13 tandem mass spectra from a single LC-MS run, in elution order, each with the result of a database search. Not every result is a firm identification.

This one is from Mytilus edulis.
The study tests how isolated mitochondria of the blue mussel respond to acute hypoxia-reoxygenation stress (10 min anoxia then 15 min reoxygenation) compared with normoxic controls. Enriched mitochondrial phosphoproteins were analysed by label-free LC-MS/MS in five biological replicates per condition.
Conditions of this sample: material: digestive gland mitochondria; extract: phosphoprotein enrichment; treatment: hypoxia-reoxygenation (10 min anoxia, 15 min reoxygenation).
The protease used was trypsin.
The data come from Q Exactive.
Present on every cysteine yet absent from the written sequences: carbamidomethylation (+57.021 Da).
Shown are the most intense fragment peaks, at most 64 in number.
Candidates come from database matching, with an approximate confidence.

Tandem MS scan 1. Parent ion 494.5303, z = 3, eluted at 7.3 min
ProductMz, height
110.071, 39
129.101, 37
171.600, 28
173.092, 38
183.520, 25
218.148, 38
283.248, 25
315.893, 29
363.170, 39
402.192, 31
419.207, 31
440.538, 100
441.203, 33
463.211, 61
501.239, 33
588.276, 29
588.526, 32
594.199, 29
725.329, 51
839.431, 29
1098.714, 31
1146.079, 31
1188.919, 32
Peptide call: no confident match

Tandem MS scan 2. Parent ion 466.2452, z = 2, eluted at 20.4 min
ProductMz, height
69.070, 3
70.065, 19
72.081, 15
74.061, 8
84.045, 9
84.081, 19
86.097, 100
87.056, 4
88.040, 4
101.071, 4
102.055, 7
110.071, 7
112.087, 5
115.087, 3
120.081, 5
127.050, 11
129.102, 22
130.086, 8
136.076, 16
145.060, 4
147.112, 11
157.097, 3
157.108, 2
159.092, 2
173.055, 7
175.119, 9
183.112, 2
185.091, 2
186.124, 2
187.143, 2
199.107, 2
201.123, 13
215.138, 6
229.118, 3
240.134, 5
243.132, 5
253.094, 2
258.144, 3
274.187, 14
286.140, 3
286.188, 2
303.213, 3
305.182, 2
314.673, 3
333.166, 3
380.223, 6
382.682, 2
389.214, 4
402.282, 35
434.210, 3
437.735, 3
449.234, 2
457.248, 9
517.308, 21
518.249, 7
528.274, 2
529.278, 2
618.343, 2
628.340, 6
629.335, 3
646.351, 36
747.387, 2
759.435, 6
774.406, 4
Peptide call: GDIEDVRK
How sure: 0.99
Next best: n/a
PTMs: none
Precursor error: -1.3 ppm
From protein: PPP1R16A (MEDL_64083, A0A8S3VCF6)
Taxon: Mytilus edulis
Fragment assignments:
86.10 immonium L/I
646.35 y5
402.28 y3
129.10 y1-H2O
517.31 y4
84.08 immonium K-NH3
72.08 immonium V
201.12 int. DI-CO
147.11 y1
84.05 immonium E-H2O
130.09 y1-NH3
102.06 immonium E
173.06 b2
628.34 y5-H2O
380.22 y6++
215.14 int. IE-CO
759.44 y6
112.09 immonium R-NH3
243.13 int. IE
145.06 a2
88.04 immonium D
303.21 y2
229.12 int. DI
314.67 y5-H2O++
258.14 a3
286.14 b3
437.74 y7++
286.19 y2-NH3

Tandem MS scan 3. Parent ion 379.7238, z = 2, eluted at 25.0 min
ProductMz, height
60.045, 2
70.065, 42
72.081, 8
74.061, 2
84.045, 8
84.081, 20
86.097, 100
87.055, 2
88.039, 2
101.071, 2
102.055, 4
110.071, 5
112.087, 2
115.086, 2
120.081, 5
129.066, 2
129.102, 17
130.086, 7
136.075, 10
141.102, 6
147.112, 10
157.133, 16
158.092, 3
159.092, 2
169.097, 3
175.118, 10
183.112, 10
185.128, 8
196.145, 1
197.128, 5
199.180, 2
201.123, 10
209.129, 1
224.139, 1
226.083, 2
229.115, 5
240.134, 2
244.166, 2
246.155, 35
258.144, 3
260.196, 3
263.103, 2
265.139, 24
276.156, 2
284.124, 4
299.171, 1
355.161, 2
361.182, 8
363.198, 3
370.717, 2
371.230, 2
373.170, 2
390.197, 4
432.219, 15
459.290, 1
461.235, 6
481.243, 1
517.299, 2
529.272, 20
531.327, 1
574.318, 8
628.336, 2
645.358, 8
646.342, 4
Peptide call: LALANEK
How sure: 0.95
Next best: n/a
PTMs: none
Precursor error: -0.5 ppm
Fragment assignments:
86.10 immonium L/I
84.08 immonium K-NH3
129.10 y1-H2O
157.13 a2
147.11 y1
645.36 y6
574.32 y5
185.13 b2
84.05 immonium E-H2O
130.09 y1-NH3
461.24 y4
102.06 immonium E
390.20 y3
258.14 y2-H2O
276.16 y2
87.06 immonium N
373.17 y3-NH3
370.72 precursor-H2O++
299.17 int. LAN

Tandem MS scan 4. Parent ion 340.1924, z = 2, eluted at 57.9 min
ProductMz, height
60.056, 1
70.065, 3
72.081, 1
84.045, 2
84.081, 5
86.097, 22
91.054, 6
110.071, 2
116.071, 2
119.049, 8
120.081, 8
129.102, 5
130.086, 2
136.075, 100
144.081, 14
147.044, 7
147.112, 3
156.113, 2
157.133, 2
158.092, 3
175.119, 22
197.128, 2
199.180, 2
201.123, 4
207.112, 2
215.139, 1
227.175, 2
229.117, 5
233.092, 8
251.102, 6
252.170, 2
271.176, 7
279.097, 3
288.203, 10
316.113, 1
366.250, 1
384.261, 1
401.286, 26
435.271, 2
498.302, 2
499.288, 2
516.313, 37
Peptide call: none found

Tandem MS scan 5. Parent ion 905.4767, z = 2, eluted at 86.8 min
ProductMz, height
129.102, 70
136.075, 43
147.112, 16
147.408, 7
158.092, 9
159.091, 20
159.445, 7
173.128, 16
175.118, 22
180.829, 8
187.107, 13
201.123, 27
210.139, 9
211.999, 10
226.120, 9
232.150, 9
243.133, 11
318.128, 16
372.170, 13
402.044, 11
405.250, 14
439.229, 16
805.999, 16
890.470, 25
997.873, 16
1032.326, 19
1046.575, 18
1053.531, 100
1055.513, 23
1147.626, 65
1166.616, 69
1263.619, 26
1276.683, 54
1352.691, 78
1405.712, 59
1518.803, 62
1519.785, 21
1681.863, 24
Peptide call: KYIEETSTELNLLTR
How sure: 0.90
Next best: n/a
PTMs: none
Precursor error: -7.3 ppm
From protein: Choline transporter-like protein (MEDL_39731, A0A8S3TC62)
Taxon: Mytilus edulis
Fragment assignments:
1147.63 y10
1518.80 y13
1405.71 y12
1276.68 y11
136.08 immonium Y
1681.86 y14
175.12 y1
1046.58 y9
318.13 int. ETS
405.25 b3
158.09 y1-NH3

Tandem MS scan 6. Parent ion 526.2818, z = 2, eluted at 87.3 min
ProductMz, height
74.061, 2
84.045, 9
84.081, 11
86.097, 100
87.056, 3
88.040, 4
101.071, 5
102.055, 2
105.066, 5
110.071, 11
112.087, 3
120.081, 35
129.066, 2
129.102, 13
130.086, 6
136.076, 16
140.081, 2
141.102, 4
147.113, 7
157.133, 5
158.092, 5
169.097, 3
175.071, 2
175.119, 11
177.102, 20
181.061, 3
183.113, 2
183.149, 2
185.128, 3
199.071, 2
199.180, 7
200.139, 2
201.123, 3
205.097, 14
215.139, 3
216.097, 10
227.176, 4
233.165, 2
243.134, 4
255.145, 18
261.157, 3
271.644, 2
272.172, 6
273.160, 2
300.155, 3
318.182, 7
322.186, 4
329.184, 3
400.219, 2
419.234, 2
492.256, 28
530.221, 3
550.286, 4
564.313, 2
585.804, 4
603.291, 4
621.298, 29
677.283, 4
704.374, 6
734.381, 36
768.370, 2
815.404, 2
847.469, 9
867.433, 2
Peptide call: GFILEGYPR
How sure: 0.90
Next best: n/a
PTMs: none
Precursor error: -0.7 ppm
From protein: Adk (MEDL_29459, A0A8S3S612)
Taxon: Mytilus edulis
Fragment assignments:
86.10 immonium L/I
734.38 y6
120.08 immonium F
621.30 y5
492.26 y4
177.10 a2
255.15 y2-NH3
136.08 immonium Y
205.10 b2
175.12 y1
84.05 immonium E-H2O
847.47 y7
199.18 int. IL-CO
318.18 b3
272.17 y2
158.09 y1-NH3
603.29 y5-H2O
227.18 int. IL
243.13 int. LE
215.14 int. LE-CO
300.16 int. LEG
112.09 immonium R-NH3
261.16 int. FI
233.17 int. FI-CO
102.06 immonium E

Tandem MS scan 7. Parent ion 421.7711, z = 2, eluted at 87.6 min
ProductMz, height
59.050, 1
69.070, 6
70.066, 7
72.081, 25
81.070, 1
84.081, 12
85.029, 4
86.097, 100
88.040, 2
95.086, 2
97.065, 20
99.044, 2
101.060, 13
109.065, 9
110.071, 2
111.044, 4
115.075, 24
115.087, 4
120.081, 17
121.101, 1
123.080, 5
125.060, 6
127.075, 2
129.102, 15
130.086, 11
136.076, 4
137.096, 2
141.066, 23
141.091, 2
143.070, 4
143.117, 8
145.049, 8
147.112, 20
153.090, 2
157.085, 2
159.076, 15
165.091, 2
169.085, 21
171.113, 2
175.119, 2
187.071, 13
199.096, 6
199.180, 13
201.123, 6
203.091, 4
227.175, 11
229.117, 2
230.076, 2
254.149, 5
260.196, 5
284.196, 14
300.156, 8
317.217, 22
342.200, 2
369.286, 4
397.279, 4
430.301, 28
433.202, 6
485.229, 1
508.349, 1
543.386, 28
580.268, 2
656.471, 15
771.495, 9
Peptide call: AIDILIGK
How sure: 0.40
Next best: ADIILIGK (0.30); something else (0.30)
Fragment assignments, assuming the first:
86.10 immonium L/I
430.30 y4
543.39 y5
317.22 y3
147.11 y1
129.10 y1-H2O
284.20 int. LIG
84.08 immonium K-NH3
130.09 y1-NH3
771.50 y7
300.16 b3
397.28 int. ILIG
88.04 immonium D
342.20 int. IDI

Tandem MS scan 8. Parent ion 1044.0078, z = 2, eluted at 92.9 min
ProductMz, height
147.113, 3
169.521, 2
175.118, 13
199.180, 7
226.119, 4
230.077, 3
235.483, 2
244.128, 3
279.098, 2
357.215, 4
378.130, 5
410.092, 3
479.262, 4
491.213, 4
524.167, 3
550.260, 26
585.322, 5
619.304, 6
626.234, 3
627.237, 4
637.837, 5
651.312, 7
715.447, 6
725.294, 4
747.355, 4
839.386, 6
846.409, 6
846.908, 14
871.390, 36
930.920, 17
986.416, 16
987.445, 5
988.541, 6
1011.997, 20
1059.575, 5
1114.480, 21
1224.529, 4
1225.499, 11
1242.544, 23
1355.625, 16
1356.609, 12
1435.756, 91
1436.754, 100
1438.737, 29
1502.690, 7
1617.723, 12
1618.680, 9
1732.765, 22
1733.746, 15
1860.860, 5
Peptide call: not identified

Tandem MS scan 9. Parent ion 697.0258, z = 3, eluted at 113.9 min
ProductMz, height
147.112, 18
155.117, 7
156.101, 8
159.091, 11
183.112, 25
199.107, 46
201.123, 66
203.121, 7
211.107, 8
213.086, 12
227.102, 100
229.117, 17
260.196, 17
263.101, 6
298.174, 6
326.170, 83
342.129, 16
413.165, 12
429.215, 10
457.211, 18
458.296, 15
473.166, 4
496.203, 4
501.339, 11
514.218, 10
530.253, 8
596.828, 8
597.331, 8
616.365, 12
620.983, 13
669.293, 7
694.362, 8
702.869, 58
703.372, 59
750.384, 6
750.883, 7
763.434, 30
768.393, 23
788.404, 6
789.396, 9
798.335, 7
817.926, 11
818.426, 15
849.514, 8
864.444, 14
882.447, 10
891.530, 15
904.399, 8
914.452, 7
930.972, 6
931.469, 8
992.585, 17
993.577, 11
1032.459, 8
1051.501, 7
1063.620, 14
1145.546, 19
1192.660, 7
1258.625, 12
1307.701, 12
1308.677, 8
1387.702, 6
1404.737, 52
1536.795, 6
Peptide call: no peptide assigned

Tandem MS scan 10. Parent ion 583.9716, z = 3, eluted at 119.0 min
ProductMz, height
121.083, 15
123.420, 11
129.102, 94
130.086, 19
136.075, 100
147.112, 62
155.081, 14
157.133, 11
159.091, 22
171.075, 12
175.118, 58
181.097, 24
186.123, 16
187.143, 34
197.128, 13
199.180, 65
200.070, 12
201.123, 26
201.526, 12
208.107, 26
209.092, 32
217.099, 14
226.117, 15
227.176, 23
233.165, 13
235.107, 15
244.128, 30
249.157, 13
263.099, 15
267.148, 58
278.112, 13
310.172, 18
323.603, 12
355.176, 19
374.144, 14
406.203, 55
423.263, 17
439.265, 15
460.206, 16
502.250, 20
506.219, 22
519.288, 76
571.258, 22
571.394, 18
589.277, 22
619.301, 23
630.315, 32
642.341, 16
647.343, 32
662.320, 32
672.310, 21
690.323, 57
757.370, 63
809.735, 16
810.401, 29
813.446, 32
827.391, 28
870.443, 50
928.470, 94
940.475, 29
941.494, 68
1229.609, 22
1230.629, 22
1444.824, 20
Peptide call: no confident match

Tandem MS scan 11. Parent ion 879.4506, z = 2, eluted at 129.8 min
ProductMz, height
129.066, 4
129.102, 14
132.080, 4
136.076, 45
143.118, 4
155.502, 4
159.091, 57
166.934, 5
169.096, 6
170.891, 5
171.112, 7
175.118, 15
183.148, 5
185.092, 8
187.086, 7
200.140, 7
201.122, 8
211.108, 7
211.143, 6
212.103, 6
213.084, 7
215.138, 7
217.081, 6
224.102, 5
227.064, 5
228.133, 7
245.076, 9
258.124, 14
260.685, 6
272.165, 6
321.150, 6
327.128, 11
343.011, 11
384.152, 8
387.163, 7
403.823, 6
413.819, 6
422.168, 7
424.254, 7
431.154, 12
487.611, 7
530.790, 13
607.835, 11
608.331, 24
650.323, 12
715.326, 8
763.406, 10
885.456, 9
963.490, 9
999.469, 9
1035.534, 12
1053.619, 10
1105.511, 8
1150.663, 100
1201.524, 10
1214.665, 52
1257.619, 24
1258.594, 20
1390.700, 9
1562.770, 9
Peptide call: EDWLPGPSLISLQM[Oxidation]R
How sure: 0.85
Next best: something else (0.15)
PTMs: oxidation on M14
Precursor error: +2.8 ppm
From protein: POLG (MEDL_34641, A0A8S3SLJ1)
Taxon: Mytilus edulis
Fragment assignments:
159.09 immonium W
1214.67 y11
175.12 y1
530.79 y9++
650.32 y5
431.15 b3
607.84 y11++
763.41 y6
245.08 b2
217.08 a2
227.06 b2-H2O

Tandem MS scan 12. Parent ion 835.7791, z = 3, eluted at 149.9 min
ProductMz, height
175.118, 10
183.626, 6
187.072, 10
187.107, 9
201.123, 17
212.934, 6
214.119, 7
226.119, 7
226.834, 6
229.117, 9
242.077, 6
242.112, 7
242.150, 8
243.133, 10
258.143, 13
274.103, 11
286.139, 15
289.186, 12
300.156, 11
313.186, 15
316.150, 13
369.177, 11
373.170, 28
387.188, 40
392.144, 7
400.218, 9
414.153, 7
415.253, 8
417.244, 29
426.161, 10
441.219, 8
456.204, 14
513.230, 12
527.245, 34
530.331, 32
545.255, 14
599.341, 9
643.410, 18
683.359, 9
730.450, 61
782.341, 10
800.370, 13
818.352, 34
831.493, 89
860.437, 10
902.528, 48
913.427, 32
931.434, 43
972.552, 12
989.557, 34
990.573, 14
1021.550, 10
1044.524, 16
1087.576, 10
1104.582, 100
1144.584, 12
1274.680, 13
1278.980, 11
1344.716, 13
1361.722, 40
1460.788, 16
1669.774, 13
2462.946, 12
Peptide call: none found

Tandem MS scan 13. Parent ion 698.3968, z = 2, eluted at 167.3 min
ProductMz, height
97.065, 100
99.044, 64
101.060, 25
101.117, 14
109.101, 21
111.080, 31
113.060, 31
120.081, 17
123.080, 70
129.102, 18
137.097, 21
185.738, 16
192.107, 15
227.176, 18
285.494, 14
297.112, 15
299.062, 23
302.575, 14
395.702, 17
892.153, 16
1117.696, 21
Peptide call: no reliable match